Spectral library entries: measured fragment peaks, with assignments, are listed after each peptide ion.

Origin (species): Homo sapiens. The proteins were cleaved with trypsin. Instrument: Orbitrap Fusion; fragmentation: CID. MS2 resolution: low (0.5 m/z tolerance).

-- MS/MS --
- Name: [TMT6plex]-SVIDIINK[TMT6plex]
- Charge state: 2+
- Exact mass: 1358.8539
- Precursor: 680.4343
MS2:
376.2 0.213 [y1]
416.2 0.178 [b2]
473.3 0.158 [y2-NH3 or y6++]
490.3 0.231 [y2]
491.3 0.122
508.5 0.129
529.4 0.143 [b3]
602.2 0.228
603.4 0.250 [y3]
620.3 0.133
630.9 0.662
642.7 0.244
644.3 0.658 [b4]
649.1 0.410
650.3 0.175
653.9 0.205
655.4 0.142
659.4 0.280
660.6 0.278
664.0 0.123
664.7 0.155
668.4 0.227
669.3 0.199
670.1 0.145
671.5 0.668 [parent-H2O++]
674.5 0.167
690.4 0.232
699.9 0.180
704.5 0.132
712.1 0.488
715.5 0.269
716.5 0.664 [y4]
717.8 0.475
728.5 0.122
731.1 0.228
732.1 0.345
733.2 0.172
735.7 0.231
743.0 0.126
757.4 0.183 [b5]
758.6 0.193
775.9 0.321
776.6 0.282
781.4 0.151
789.2 0.182
794.8 0.593
795.4 0.685
805.7 1.000
807.1 0.142
811.0 0.285
811.6 0.530
816.7 0.133
828.2 0.225
829.0 0.203
831.6 0.141 [y5]
840.6 0.533
852.1 0.152
870.6 0.231 [b6]
878.5 0.285
879.5 0.150
918.5 0.175
1202.6 0.129
1204.7 0.202
1205.7 0.268
Estimated probability: 99%